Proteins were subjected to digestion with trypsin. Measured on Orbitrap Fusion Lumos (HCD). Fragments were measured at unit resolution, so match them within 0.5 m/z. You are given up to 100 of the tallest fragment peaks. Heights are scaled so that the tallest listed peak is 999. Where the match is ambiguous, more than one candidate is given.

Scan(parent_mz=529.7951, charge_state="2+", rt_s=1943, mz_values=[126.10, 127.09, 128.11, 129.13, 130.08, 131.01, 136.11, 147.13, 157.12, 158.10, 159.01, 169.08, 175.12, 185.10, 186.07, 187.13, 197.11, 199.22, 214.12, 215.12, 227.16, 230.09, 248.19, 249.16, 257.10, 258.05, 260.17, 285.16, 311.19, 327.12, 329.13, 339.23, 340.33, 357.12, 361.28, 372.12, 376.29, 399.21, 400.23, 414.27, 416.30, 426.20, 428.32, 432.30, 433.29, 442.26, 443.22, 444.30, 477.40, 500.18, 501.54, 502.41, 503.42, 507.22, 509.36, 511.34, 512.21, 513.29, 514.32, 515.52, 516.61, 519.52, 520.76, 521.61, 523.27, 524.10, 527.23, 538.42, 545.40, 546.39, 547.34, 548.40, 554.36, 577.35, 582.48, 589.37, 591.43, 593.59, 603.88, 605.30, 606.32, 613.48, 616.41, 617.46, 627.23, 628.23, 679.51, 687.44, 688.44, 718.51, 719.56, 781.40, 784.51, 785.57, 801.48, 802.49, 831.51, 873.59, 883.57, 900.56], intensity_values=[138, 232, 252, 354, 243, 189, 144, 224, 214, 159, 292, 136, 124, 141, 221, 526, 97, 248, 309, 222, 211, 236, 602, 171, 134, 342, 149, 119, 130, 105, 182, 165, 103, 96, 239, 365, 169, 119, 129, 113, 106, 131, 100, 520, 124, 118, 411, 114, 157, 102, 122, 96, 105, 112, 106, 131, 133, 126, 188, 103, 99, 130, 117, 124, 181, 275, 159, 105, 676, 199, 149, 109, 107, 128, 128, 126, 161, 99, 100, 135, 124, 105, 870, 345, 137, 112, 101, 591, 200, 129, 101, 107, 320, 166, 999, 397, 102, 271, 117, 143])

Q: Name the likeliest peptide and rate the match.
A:
1. EIEAAIERK (prob. 95%)

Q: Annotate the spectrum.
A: {"y1-H2O": 129.13, "y1": 147.13, "b3": 372.12, "y3-H2O": 414.27, "y3": 432.30, "y3 isotope": 433.29, "b4": 443.22, "b4 isotope": 444.30, "b5": 514.32, "y4": 545.40, "y4 isotope": 546.39, "y5": 616.41, "y5 isotope": 617.46, "y6": 687.44, "y6 isotope": 688.44}

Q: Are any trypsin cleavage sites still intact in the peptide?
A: 1, located after R8.

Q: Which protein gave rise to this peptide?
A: Transcription factor RelB (Relb, Q04863), residues 212 to 220.

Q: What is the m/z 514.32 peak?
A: The signal at m/z 514.32 is annotated b5: the first 5 residues (EIEAA), charge 1+.